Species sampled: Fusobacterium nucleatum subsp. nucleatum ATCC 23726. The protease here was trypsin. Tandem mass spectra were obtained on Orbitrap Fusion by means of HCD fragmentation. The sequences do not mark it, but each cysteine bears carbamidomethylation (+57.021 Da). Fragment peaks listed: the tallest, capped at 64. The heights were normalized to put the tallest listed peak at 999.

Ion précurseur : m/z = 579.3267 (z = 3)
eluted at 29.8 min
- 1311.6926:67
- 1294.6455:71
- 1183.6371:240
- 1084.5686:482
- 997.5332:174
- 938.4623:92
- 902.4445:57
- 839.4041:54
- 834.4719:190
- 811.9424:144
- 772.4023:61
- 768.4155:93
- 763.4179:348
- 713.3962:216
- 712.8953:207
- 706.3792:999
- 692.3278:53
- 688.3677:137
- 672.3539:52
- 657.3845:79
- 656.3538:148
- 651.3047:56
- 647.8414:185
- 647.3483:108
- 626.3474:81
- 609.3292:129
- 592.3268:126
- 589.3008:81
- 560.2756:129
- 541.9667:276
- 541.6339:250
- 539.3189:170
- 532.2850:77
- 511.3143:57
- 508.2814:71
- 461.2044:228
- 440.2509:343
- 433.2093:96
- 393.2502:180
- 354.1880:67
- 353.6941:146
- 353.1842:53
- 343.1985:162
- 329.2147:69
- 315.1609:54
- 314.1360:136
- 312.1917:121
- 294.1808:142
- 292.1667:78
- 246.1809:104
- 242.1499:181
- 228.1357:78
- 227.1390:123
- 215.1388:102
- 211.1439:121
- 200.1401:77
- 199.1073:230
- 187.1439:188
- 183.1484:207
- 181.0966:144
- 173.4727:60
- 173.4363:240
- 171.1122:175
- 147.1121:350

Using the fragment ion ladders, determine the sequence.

The precursor is at m/z 579.3267, its charge is 3+, and its neutral mass is 1734.958 Da.

y series (read from the C-terminus; start 19.018, water plus a proton):
y1 147.1121: +128.0943 = K
y2 246.1809: +99.0688 = V
y3 393.2502: +147.0693 = F
y4 508.2814: +115.0312 = D
y5 609.3292: +101.0478 = T
y6 706.3792: +97.0500 = P
y7 834.4719: +128.0927 = K
y8 997.5332: +163.0613 = Y
y9 1084.5686: +87.0354 = S
y10 1183.6371: +99.0685 = V
y11 1311.6926: +128.0555 = Q
Subtracting the last y ion from MH+: 424.27 = a gap that this step does not resolve

b ladder, read from the N-terminal end, beginning with a proton (1.007):
b2 211.1439: +210.1366 = a gap, perhaps L/I + P
b3 312.1917: +101.0478 = T

b 312.1917 plus y 1311.6926 differs from the neutral mass plus two protons by 113.09 = L/I

So far the sequence reads [210.1366]TLQVSYKPTDFVK, with masses in place of the unread parts. Read L as L or I.

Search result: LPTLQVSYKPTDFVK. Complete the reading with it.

210.1366 Da is LP, whose residues add up to 210.137.
Its calculated mass is 1734.956 Da, and the precursor gives 1734.958.

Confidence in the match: confident, 99%
Peak annotations: 147.1121 (y1), 171.1122 (internal PT-CO), 181.0966 (internal PT-H2O), 183.1484 (a2), 187.1439 (internal TL-CO), 199.1073 (internal PT), 200.1401 (internal QV-CO), 211.1439 (b2), 215.1388 (internal TL), 228.1357 (internal QV), 242.1499 (internal LQ), 246.1809 (y2), 292.1667 (internal YK), 294.1808 (b3-H2O), 312.1917 (b3), 314.1360 (internal PTD), 343.1985 (internal TLQ), 353.6941 (y6 2+), 393.2502 (y3), 440.2509 (internal PTLQ), 461.2044 (internal PTDF), 508.2814 (y4), 539.3189 (internal PTLQV), 541.6339 (y14 3+), 541.9667 (y14 3+ 13C), 560.2756 (internal PTDFV), 592.3268 (y10 2+), 609.3292 (y5), 626.3474 (internal PTLQVS), 647.3483 (y11-H2O 2+), 647.8414 (y11-NH3 2+), 656.3538 (y11 2+), 672.3539 (b12 2+), 688.3677 (y6-H2O), 706.3792 (y6), 712.8953 (y12 2+), 713.3962 (y12 2+ 13C), 763.4179 (y13 2+), 811.9424 (y14 2+), 834.4719 (y7), 997.5332 (y8), 1084.5686 (y9), 1183.6371 (y10), 1311.6926 (y11)